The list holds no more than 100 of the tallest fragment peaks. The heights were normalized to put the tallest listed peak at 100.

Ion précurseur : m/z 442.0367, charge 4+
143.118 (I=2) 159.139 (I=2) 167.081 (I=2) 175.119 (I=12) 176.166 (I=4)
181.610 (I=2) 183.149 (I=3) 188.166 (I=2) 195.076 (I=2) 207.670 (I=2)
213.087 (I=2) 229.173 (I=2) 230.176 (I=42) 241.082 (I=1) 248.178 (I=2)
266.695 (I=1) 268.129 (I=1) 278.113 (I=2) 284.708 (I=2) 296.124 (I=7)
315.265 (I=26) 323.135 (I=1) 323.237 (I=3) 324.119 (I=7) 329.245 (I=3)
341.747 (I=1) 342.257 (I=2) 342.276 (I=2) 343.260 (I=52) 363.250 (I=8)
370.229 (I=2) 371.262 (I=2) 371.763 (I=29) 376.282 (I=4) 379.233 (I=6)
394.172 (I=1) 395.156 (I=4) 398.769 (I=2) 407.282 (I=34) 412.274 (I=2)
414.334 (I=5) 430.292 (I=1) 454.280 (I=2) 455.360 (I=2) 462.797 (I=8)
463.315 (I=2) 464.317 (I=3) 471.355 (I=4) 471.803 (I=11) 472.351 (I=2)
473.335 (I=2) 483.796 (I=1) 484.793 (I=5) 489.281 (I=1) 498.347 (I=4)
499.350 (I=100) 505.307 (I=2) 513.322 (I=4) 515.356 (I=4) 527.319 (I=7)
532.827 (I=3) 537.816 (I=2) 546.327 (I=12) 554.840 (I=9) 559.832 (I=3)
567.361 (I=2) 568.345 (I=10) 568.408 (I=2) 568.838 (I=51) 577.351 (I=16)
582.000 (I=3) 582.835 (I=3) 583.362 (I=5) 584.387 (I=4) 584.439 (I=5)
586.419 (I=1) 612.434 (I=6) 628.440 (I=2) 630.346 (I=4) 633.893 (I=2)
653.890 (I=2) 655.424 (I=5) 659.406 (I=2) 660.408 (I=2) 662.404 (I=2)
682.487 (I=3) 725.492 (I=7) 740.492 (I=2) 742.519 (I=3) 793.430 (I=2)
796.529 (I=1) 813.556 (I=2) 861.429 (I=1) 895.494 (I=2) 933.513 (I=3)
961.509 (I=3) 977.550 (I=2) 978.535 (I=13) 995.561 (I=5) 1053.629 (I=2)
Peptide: (+229.16)-IVGLQT(-18.01)EAPLK(+229.16)R, 70%; alternatively (+229.16)-IVGLQTE(-18.01)APLK(+229.16)R, 20%
Too few site-determining ions to place the modification firmly.
Organism: Escherichia coli
Explained peaks (first sequence): 175.12 -> y(1), 195.08 -> int. T(-18.01)E-H2O, 213.09 -> int. T(-18.01)E, 248.18 -> y(4)+++, 266.70 -> y(2)++, 315.27 -> a(1), 323.24 -> y(3)++, 343.26 -> b(1), 363.25 -> y(4)-NH3++, 371.76 -> y(4)++, 398.77 -> y(5)-NH3++, 407.28 -> y(5)++, 414.33 -> a(2), 462.80 -> y(6)-H2O++, 471.36 -> a(3), 471.80 -> y(6)++, 499.35 -> b(3), 513.32 -> y(7)++, 515.36 -> y(2)-NH3, 568.35 -> y(8)-H2O++, 568.41 -> int. PLK(+229.16), 568.84 -> y(8)-NH3++, 577.35 -> y(8)++, 584.44 -> a(4), 612.43 -> b(4), 628.44 -> y(3)-NH3, 633.89 -> y(9)++, 653.89 -> y(10)-NH3++, 662.40 -> y(10)++, 725.49 -> y(4)-NH3, 740.49 -> b(5), 742.52 -> y(4), 796.53 -> y(5)-NH3, 813.56 -> y(5)

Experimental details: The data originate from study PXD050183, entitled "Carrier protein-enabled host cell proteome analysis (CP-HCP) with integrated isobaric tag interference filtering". Origin (species): Escherichia coli. DH5-alpha E. coli grown in LB, lysed, trypsin-digested, TMT-labelled and multiplexed with varying carrier proteome and BSA; analysed on Orbitrap Fusion by data-dependent MS2 or SPS-MS3 with real-time search. Sample details: strain: DH5-alpha; material: cell lysate digest; medium: LB broth. Protein digestion was performed with trypsin. MS/MS on Orbitrap Fusion, fragmentation by HCD.